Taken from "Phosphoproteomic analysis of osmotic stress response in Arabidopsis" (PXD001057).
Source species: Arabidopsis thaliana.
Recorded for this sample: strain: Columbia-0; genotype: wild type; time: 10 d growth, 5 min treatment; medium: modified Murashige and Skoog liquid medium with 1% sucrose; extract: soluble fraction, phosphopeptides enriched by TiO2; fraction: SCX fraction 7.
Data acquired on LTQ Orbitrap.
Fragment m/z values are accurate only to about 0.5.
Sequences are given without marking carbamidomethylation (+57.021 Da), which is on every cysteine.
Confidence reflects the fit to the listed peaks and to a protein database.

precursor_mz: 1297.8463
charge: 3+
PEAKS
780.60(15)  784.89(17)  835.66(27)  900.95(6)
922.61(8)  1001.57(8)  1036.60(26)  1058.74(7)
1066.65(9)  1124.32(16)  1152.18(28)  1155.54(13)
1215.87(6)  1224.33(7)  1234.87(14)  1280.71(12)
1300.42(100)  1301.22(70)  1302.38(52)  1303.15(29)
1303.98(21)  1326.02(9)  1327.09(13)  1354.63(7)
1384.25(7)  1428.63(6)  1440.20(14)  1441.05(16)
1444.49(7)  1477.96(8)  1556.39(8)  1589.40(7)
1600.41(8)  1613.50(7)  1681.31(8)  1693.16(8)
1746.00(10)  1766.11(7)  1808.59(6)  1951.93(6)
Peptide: not identified